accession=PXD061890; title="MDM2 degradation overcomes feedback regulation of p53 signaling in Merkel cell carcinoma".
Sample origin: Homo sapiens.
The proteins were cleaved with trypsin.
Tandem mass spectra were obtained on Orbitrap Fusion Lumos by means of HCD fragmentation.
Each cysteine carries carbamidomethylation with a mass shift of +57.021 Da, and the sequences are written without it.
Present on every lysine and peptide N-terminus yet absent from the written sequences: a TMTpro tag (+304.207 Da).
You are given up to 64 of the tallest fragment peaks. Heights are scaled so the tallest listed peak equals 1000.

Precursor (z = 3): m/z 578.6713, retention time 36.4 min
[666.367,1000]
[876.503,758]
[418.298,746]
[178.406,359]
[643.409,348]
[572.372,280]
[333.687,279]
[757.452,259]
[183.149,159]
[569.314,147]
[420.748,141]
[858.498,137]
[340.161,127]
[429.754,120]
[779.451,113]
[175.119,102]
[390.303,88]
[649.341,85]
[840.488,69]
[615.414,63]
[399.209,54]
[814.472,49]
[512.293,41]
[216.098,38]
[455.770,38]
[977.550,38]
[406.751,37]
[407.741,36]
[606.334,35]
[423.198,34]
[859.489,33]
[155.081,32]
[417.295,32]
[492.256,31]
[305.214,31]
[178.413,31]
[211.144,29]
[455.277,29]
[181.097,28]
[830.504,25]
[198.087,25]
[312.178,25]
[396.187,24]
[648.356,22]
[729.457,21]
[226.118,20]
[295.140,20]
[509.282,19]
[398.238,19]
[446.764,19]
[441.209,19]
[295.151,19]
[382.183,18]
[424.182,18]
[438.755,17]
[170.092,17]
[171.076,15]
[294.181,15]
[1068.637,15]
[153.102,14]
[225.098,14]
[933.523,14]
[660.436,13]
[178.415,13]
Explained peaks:
- y6, 666.367
- y8, 876.503
- b1, 418.298
- b4, 643.409
- b3, 572.372
- y6++, 333.687
- b5, 757.452
- int. PL-CO, 183.149
- y5, 569.314
- b6, 858.498
- int. PGAN, 340.161
- y8-H2O++, 429.754
- y7, 779.451
- y1, 175.119
- a1, 390.303
- y6-NH3, 649.341
- b6-H2O, 840.488
- a4, 615.414
- y3, 399.209
- y4, 512.293
- int. NT, 216.098
- y9, 977.550
- int. PG, 155.081
- int. PGLSH, 492.256
- cleaved tag, 305.214
- int. PL, 211.144
- a6, 830.504
- int. NT-H2O, 198.087
- y2, 312.178
- y6-H2O, 648.356
- a5, 729.457
- int. PGA, 226.118
- int. PGANT, 441.209
- y2-NH3, 295.151
- y3-NH3, 382.183
- y8++, 438.755
- b8, 1068.637
- int. SH, 225.098
Candidate: LPGANTPLPGLSHR (prob. 0.99)
PTMs: only the fixed ones
Elemental formula: C71[13C]7H129N21[15N]2O21
Bond coverage: 12 of 13
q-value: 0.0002